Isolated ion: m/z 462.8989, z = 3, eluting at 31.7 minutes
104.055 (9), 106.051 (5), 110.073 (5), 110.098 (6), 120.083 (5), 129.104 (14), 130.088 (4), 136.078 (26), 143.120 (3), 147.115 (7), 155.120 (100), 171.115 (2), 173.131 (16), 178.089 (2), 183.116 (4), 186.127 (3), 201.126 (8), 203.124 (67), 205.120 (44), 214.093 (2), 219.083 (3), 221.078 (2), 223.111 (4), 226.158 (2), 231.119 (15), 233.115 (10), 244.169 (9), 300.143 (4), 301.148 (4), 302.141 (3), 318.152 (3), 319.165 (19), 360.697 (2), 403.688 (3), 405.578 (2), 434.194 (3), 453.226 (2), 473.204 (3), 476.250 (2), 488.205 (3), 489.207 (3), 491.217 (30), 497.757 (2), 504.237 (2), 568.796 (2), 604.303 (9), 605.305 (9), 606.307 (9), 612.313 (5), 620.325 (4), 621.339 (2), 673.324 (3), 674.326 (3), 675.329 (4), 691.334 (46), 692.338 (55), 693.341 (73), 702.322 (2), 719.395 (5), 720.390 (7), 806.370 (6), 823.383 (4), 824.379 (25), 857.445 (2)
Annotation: y_1 147.115, y_2 244.169, y_6 720.390, y_6++ 360.697, y_7 857.445, y_8++ 497.757, y_10++ 568.796, y_11++ 612.313, y_1-H2O 129.104, y_1-NH3 130.088, y_2-H2O 226.158, y_5-NH3 606.307, a_2 223.111, Imm-M 104.055, Imm-H 110.073, Imm-F 120.083, Imm-Y 136.078
Peptide matches:
1) YSAAHHPFTMPK | 90%
Formula: C64H91N17O16S | Calculated mass: 1385.6550 Da | Error: +14.3 ppm | Share of listed intensity explained: 15% | Bonds covered: 7 of 11 | Protein: Aspartate--tRNA ligase (aspS, A0A7Z8CXB2) | Location: 445-456 | Species: Carnobacterium divergens | Stretches of unproven order: P7-M10

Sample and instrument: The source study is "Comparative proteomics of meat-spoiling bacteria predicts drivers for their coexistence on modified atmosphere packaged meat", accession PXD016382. Recorded for this sample: material: bacterial cells; medium: meat simulation medium; time: exponential growth phase. The peptides come from proteins digested with trypsin. The measurements used Q Exactive HF-X as the mass spectrometer and HCD for fragmentation.